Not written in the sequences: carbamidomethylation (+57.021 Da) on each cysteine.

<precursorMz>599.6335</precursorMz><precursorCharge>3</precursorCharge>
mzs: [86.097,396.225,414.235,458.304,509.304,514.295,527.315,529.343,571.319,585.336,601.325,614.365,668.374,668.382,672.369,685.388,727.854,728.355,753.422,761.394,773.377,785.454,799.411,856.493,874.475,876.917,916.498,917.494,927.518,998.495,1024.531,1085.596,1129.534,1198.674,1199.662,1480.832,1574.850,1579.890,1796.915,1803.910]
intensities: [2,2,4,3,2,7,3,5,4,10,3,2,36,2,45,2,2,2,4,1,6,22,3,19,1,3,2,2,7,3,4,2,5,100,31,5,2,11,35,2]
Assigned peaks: 571.319 (y5); 668.374 (y6); 799.411 (y7); 1024.531 (y9); 773.377 (b8); 998.495 (b10); 1129.534 (b11); 86.097 (immonium L/I)
Match: NSSDGKALPQMPPLDAR (strong)
Precursor mass error: -5.6 ppm | Neutral mass: 1795.879 Da
Likely also present: LGTAAISAPELR, 2+, precursor 599.84. Ions: 414.235 (b5); 514.295 (y4); 585.336 (y5); 672.369 (y6); 685.388 (b8); 785.454 (y7); 856.493 (y8); 1085.596 (y11)

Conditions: Organism(s): Pseudomonas fluorescens. Sample conditions: material: cells; medium: BHI broth; time: 24 h growth; extract: whole-cell lysate, tryptic digest. Digested with trypsin. MS/MS acquired on TripleTOF 6600.